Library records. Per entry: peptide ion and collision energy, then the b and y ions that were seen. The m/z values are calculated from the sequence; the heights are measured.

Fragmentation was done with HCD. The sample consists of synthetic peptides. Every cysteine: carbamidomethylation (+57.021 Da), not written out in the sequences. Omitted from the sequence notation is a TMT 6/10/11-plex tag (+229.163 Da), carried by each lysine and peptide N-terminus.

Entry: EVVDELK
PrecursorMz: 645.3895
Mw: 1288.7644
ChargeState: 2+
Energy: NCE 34
x: [359.213, 376.276, 458.281, 489.360, 557.350, 618.402, 672.377, 733.429, 801.419, 832.498, 914.503, 931.566]
rel_int: [70, 49, 58, 39, 33, 85, 100, 44, 41, 48, 27, 43]
ann: ["b1", "y1", "b2", "y2", "b3", "y3", "b4", "y4", "b5", "y5", "b6", "y6"]

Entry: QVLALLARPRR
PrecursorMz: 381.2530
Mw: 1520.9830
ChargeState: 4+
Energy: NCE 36
x: [175.119, 294.531, 318.210, 328.209, 358.229, 384.751, 428.273, 441.293, 457.297, 476.812, 533.354, 570.381, 641.418, 754.502]
rel_int: [33, 2, 1, 3, 100, 11, 3, 11, 63, 21, 4, 14, 7, 1]
ann: ["y1", "y7+++", "y8+++", "y5++", "b1", "y6++", "y3", "y7++", "b2", "y8++", "y9++", "b3", "b4", "b5"]

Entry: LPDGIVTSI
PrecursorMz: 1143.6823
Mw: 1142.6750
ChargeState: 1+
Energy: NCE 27
x: [219.134, 343.254, 419.250, 440.307, 555.334, 612.355, 725.440, 801.435, 824.508, 925.556, 1012.588]
rel_int: [1, 65, 2, 3, 100, 10, 52, 77, 62, 31, 19]
ann: ["y2", "b1", "y4", "b2", "b3", "b4", "b5", "y8", "b6", "b7", "b8"]

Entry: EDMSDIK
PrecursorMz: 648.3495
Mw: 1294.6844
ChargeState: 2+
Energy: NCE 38
x: [359.213, 376.276, 474.240, 489.360, 604.387, 605.280, 691.419, 692.312, 807.339, 822.459, 920.423, 937.486]
rel_int: [32, 68, 86, 100, 9, 15, 16, 7, 96, 27, 15, 14]
ann: ["b1", "y1", "b2", "y2", "y3", "b3", "y4", "b4", "b5", "y5", "b6", "y6"]

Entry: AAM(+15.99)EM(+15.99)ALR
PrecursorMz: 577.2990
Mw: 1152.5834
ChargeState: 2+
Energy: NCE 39
x: [175.119, 288.203, 301.207, 359.240, 372.244, 506.276, 519.280, 648.322]
rel_int: [100, 7, 36, 21, 21, 14, 14, 21]
ann: ["y1", "y2", "b1", "y3", "b2", "y4", "b3", "b4"]